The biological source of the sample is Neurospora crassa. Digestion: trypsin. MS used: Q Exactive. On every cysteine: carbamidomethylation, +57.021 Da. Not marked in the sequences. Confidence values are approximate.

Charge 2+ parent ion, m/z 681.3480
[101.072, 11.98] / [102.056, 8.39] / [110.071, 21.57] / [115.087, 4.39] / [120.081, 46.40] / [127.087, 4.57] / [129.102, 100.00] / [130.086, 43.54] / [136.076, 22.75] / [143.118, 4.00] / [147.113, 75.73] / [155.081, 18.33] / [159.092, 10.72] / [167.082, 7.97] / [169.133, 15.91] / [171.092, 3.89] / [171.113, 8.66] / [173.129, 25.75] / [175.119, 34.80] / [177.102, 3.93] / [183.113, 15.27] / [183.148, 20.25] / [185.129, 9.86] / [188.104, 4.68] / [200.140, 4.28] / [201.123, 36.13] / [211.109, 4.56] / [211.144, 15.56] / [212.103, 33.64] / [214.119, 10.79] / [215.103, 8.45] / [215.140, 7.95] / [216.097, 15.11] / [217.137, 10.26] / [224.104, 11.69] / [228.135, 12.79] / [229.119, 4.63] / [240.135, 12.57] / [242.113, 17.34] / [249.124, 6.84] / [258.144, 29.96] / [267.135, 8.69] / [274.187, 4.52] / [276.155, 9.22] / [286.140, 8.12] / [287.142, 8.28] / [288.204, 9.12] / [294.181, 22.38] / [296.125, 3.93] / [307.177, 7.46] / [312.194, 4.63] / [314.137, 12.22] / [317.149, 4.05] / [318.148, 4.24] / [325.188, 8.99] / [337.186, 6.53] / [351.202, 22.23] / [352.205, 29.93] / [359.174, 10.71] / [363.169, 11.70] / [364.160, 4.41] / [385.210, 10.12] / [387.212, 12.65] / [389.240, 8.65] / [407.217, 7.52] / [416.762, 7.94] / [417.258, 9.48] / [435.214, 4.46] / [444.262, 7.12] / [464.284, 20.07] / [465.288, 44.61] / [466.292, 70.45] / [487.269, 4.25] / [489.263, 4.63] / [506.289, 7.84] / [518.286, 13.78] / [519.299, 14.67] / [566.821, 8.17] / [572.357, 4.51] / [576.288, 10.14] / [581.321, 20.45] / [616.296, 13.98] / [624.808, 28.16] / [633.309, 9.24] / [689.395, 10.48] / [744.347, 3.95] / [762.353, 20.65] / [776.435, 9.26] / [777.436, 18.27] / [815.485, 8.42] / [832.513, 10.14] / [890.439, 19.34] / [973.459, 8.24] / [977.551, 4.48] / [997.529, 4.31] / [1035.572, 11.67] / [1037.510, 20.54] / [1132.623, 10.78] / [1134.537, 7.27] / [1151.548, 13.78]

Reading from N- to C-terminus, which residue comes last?
K (lysine).

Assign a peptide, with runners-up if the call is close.
1. LPNFKEDELEK: 99%

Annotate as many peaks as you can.
y1 +K 147.113
y2 +E 276.155
y3 +L 389.240
y4 +E 518.286
y5 +D 633.309
y6 +E 762.353
y7 +K 890.439
y8 +F 1037.510
y9 +N 1151.548
y9++ 576.288
y10++ +P 624.808
b2 +LP 211.144
b3 +N 325.188
b8 973.459
y1-H2O 129.102
y1-NH3 130.086
y2-H2O 258.144
y6-H2O 744.347
y9-NH3 1134.537
y10-NH3++ 616.296
b3-H2O 307.177
a2 183.148
internal PNF 359.174
internal PNFK 487.269
E immonium 102.056
F immonium 120.081

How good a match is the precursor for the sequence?
The calculated m/z comes out at 681.3510, for an error of -4.4 ppm.

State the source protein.
assimilatory sulfite reductase (NADPH) (cys-2, Q7RZE3), residues 491 to 501.